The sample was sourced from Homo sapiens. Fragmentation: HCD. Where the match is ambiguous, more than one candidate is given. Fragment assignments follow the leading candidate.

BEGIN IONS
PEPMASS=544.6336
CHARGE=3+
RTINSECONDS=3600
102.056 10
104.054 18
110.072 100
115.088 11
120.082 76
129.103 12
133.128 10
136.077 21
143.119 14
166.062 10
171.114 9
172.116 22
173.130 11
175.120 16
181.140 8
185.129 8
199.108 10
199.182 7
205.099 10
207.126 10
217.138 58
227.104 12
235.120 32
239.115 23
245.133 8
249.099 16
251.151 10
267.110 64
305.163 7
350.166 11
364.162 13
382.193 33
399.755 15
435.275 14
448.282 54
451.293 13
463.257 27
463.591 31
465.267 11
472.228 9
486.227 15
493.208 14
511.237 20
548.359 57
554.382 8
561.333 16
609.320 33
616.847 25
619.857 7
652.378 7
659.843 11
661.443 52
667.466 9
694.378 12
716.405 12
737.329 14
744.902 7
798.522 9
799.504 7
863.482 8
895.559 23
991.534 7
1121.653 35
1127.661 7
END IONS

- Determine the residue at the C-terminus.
  Arginine, written R.

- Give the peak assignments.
  175.120 = y1, 435.275 = y3, 548.359 = y4, 661.443 = y5, 399.755 = y6 2+, 895.559 = y7, 448.282 = y7 2+, 1121.653 = y9, 561.333 = y9 2+, 694.378 = y11 2+, 463.257 = y11 3+, 245.133 = b2, 382.193 = b3, 511.237 = b4, 737.329 = b6, 486.227 = b8 2+, 305.163 = y2-NH3, 616.847 = y10-H2O 2+, 217.138 = a2, 199.108 = internal EP-CO, 207.126 = internal PH-CO, 227.104 = internal EP, 235.120 = internal PH, 239.115 = internal HE-CO, 249.099 = internal HE-H2O, 251.151 = internal IH, 267.110 = internal HE, 364.162 = internal HEP, 493.208 = internal HEPE, 102.056 = imm E, 104.054 = imm M, 110.072 = imm H, 120.082 = imm F, 463.591 = y11 3+ isotope

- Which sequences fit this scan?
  {"MIHEPEPHILLFR": 0.99}